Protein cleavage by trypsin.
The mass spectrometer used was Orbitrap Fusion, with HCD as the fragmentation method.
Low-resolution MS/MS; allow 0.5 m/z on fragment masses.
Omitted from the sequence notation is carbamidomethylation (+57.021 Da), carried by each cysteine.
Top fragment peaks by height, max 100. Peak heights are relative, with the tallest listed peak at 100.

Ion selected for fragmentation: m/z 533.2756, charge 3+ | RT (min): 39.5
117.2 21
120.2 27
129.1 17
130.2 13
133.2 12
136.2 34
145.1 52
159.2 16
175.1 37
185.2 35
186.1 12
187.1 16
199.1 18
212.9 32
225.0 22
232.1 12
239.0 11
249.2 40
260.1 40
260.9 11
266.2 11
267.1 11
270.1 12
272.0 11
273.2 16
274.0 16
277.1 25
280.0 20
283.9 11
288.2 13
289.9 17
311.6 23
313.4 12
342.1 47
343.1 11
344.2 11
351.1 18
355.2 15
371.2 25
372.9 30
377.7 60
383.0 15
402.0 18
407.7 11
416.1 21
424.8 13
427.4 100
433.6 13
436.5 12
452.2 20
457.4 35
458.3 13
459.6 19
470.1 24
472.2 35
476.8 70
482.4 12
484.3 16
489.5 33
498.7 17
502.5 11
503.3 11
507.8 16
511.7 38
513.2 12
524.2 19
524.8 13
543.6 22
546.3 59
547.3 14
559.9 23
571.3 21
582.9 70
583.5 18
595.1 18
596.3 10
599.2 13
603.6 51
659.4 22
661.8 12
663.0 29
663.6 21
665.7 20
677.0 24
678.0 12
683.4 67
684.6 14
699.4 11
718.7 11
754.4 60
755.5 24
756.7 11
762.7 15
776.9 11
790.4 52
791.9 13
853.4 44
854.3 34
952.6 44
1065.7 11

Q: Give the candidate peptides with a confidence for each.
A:
1. SGECVLVVAHGNSLR - 99%

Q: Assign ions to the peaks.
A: 145.1: b2; 175.1: y1; 288.2: y2; 377.7: y7^2; 416.1: b4-H2O; 427.4: y8^2; 476.8: y9^2; 489.5: y4; 546.3: y5; 547.3: y5+i; 582.9: y11^2; 663.0: y12^2; 683.4: y6; 684.6: y6+i; 754.4: y7; 755.5: y7+i; 853.4: y8; 952.6: y9; 1065.7: y10

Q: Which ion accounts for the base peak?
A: The ion y8^2 accounts for m/z 427.4: the last 8 residues (VAHGNSLR), charge 2+.

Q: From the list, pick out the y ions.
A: y1, y2, y4, y5, y6, y7, y8, y9, y10, y11 and y12.

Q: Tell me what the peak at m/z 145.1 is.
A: The peak at m/z 145.1 comes from b2, that is, the first 2 residues (SG), charge 1+.

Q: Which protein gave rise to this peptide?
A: 2,3-bisphosphoglycerate-dependent phosphoglycerate mutase (gpmA, A0AAX3WIH6), residues 152 to 166.